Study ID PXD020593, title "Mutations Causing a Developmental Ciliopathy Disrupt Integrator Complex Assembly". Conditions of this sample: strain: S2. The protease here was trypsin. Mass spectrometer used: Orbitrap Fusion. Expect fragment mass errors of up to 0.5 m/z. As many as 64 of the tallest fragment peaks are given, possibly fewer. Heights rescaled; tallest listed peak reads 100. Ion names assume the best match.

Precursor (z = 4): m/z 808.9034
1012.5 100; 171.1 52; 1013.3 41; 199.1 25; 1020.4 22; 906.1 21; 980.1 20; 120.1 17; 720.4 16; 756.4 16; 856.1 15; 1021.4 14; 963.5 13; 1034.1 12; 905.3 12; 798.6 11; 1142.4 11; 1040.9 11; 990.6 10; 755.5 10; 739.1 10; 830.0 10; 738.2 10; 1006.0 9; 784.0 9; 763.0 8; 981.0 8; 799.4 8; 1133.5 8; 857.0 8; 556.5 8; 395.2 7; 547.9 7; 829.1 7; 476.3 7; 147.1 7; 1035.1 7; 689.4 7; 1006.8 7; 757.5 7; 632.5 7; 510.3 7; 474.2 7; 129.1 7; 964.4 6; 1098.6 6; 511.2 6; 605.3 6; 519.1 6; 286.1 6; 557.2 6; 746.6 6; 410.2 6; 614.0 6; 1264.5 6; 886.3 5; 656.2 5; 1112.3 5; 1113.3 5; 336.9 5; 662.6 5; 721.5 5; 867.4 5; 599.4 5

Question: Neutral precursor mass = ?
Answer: A neutral mass of 3231.584 Da follows from (m/z − 1.00728) × 4.

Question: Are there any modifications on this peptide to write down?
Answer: No reportable modification.

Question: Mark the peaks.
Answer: 147.1 -> y1, 395.2 -> y3, 510.3 -> y4, 738.2 -> y6, 963.5 -> y8, 1020.4 -> y9, 1264.5 -> y11, 689.4 -> y12++, 763.0 -> y13++, 798.6 -> y14++, 856.1 -> y15++, 905.3 -> y16++, 990.6 -> y18++, 1034.1 -> y19++, 1142.4 -> y21++, 980.1 -> y27+++, 1012.5 -> y28+++, 199.1 -> b2, 410.2 -> b8++, 720.4 -> y6-H2O, 171.1 -> a2, 120.1 -> imm F, 721.5 -> y6-H2O isotope, 964.4 -> y8 isotope, 1021.4 -> y9 isotope

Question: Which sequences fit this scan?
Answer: TPPPAAHFMSESGIVDAFIMLGPKPMDTFK, probability 99%

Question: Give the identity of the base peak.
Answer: The peak at m/z 1012.5 is the ion y28+++, which here means the last 28 residues (PPAAHFMSESGIVDAFIMLGPKPMDTFK), charge 3+.

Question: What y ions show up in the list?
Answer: y1, y3, y4, y6, y8, y9, y11, y12, y13, y14, y15, y16, y18, y19, y21, y27 and y28.

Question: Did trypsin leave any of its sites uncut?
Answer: Count: 0.